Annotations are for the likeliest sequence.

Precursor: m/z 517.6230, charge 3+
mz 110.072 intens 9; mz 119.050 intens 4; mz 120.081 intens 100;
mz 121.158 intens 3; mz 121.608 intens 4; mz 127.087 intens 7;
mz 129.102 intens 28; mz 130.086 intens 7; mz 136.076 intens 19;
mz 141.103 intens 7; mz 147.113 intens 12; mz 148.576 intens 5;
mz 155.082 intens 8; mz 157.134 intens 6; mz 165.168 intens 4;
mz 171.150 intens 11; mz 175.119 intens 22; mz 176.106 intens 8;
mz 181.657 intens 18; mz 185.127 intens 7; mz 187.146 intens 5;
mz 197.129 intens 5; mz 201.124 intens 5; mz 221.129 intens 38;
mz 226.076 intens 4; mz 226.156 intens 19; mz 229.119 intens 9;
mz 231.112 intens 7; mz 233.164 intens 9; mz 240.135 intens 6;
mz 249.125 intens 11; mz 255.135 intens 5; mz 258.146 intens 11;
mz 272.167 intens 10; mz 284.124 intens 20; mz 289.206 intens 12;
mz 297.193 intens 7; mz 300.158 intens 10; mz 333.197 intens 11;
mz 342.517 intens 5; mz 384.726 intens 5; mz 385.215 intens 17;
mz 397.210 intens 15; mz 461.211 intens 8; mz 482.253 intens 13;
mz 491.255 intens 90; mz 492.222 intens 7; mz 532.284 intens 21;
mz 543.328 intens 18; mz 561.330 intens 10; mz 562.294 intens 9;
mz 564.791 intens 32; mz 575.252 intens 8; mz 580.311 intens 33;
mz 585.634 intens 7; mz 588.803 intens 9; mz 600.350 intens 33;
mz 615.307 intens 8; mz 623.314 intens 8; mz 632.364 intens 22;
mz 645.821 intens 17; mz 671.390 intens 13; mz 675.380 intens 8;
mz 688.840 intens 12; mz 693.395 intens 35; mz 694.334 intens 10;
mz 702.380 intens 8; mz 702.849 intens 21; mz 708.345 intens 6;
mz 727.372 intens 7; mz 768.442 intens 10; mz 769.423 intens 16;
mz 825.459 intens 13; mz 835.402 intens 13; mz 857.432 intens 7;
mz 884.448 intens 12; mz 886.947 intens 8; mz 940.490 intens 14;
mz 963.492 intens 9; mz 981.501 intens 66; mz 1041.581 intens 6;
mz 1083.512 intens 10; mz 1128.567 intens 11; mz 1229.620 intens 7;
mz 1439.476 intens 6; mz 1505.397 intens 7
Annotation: 171.150 -> a(2) | 175.119 -> y(1) | 272.167 -> y(5)(2+) | 384.726 -> y(8)(2+) | 543.328 -> y(5) | 600.350 -> y(6) | 671.390 -> y(7) | 768.442 -> y(8) | 825.459 -> y(9) | 940.490 -> y(10)
Match: VVDLAIDGPAGPIGTR
Match confidence: probable, 90%
Formula: C68H115N19O22
Calculated mass: 1549.8464 Da
Precursor mass error: +0.5 ppm
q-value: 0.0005
Taxon: Mycobacterium tuberculosis
Residues the ladder does not order: V1-I6, P12-T15
Another precursor seems to contribute: APKPGELFTFPDHAATLEK (4+, m/z 518.02): 147.113 -> y(1) | 297.193 -> b(3) | 561.330 -> y(5) | 580.311 -> b(6) | 632.364 -> y(6) | 693.395 -> b(7) | 769.423 -> y(7) | 884.448 -> y(8) | 981.501 -> y(9) | 1229.620 -> y(11)

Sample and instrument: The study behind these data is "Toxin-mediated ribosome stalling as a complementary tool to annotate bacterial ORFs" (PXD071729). The sample analysed here came from Mycobacterium tuberculosis H37Rv. The protein sample was treated with trypsin for digestion. Acquisition instrument: Orbitrap Eclipse.